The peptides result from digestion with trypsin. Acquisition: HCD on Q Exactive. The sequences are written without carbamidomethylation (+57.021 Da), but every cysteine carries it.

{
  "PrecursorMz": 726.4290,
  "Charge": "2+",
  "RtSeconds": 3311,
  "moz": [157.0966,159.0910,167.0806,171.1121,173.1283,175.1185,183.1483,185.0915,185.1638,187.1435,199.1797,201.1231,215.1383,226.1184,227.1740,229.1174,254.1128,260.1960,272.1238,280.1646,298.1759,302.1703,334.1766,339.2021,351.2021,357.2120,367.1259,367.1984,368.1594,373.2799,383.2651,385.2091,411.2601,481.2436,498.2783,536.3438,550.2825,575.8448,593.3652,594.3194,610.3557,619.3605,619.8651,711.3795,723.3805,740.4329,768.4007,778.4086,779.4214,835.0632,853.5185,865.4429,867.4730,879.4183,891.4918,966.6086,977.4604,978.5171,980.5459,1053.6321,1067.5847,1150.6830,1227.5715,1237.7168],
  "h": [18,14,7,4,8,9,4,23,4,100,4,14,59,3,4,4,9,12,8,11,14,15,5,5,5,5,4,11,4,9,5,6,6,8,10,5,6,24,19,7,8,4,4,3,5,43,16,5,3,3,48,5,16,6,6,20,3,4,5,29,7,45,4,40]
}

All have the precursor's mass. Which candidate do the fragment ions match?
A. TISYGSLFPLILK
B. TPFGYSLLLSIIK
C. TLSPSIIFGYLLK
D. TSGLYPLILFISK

C, TLSPSIIFGYLLK.

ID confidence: firm, 99%
Matched peaks: 157.10 is int(SP-28) | 167.08 is int(SP-18) | 173.13 is int(LS-28) | 185.09 is int(SP) | 187.14 is a2 | 199.18 is int(II-28) | 201.12 is int(LS) | 215.14 is b2 | 227.17 is int(II) | 254.11 is int(SPS-18) | 260.20 is y2 | 272.12 is int(SPS) | 280.16 is int(LSP-18) | 298.18 is int(LSP) | 302.17 is b3 | 334.18 is int(GYL) | 368.16 is int(FGY) | 373.28 is y3 | 385.21 is int(LSPS) | 411.26 is int(PSII) | 481.24 is int(IFGY) | 536.34 is y4 | 575.84 is y10^2 | 593.37 is y5 | 610.36 is y11-18^2 | 619.36 is y11^2 | 619.87 is y11^2+i | 740.43 is y6 | 853.52 is y7 | 966.61 is y8 | 1053.63 is y9 | 1150.68 is y10 | 1237.72 is y11